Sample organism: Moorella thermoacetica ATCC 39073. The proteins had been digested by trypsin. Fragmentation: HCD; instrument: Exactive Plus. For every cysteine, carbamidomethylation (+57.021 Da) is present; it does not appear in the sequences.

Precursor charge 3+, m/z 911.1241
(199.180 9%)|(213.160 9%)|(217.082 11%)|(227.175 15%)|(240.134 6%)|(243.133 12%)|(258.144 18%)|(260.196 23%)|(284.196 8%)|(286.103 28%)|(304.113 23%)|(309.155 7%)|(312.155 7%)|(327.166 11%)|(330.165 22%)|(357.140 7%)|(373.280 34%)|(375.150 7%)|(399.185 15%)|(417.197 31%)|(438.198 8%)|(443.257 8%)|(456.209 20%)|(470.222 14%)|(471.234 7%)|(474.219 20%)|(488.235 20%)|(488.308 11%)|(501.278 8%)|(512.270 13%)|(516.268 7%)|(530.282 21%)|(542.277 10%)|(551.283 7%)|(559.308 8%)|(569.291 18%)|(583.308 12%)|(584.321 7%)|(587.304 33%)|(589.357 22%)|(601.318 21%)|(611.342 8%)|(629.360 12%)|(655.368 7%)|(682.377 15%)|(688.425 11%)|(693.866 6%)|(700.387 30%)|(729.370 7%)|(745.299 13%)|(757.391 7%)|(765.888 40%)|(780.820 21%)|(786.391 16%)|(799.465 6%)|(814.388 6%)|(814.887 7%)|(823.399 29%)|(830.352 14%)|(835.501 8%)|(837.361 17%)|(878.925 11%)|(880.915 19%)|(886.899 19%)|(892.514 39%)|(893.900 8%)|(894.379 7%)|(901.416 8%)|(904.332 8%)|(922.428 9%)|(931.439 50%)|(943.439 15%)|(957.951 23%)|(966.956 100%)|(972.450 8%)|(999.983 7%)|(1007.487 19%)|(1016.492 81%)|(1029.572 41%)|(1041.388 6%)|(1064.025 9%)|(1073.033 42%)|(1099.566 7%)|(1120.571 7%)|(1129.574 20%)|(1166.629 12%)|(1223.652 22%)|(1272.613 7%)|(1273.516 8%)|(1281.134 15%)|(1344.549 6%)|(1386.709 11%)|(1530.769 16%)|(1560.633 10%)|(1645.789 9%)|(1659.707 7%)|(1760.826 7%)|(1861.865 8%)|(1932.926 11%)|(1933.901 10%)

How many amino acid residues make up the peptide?
26 residues in total.

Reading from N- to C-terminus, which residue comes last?
Residue: lysine (K).

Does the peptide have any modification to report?
No reportable modification.

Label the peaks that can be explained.
199.180	internal LL-CO
213.160	internal LV
217.082	internal SE
227.175	internal LL
240.134	b3-H2O
243.133	internal EL
258.144	b3
260.196	y2
284.196	internal LVA
286.103	internal SSE-H2O
304.113	internal SSE
312.155	internal SEL-H2O
327.166	b4-H2O
330.165	internal SEL
373.280	y3
417.197	internal SSEL
456.209	b5-H2O
474.219	b5
488.308	y4
559.308	a6
569.291	b6-H2O
587.304	b6
589.357	y5
682.377	b7-H2O
688.425	y6
693.866	y12++
700.387	b7
765.888	y14++
814.388	y15-H2O++
814.887	y15-NH3++
823.399	y15++
880.915	y16++
892.514	y8
922.428	y17-H2O++
931.439	y17++
957.951	y18-H2O++
966.956	y18++
1007.487	y19-H2O++
1016.492	y19++
1029.572	y9
1064.025	y20-H2O++
1073.033	y20++
1120.571	y21-H2O++
1129.574	y21++
1166.629	y10
1223.652	y11
1272.613	y24-NH3++
1281.134	y24++
1386.709	y12
1530.769	y14
1645.789	y15
1760.826	y16
1861.865	y17

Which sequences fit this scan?
AVSSELLVATDDGSYGHHGFVTDLLK (confident, 99%)